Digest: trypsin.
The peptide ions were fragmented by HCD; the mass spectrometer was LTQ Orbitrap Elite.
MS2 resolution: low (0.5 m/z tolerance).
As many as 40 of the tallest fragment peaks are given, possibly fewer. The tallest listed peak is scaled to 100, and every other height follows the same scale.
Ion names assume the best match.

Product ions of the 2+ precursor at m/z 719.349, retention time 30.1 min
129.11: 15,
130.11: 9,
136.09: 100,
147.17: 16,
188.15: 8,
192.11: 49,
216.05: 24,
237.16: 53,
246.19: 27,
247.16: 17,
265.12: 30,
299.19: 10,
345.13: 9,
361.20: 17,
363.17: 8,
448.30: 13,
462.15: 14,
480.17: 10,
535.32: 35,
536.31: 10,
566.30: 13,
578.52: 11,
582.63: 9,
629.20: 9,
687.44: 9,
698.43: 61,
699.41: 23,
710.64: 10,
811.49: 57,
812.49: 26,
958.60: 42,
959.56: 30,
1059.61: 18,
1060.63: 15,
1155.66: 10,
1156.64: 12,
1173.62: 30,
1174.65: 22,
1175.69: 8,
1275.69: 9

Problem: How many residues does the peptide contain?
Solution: Residues: 12.

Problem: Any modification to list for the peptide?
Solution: No reportable modification.

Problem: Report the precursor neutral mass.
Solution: First m/z − 1.00728, then × 2: 1436.683 Da.

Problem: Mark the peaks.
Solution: 129.11: y1-H2O, 147.17: y1, 237.16: a2, 246.19: y2, 265.12: b2, 361.20: b3-H2O or y3, 448.30: y4, 462.15: b4-H2O, 480.17: b4, 535.32: y5, 536.31: y5 M+1, 578.52: y10-H2O 2+, 698.43: y6, 699.41: y6 M+1, 710.64: prec-H2O 2+, 811.49: y7, 812.49: y7 M+1, 958.60: y8, 959.56: y8 M+1, 1059.61: y9, 1060.63: y9 M+1, 1155.66: y10-H2O, 1156.64: y10-NH3, 1173.62: y10, 1174.65: y10 M+1

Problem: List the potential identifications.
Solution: YTNTFIYSSDVK
Estimated probability: 99%

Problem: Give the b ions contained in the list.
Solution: b2 and b4.

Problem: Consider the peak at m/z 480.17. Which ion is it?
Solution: Ion: b4. m/z: 480.17. Corresponds to the first 4 residues (YTNT), charge 1+.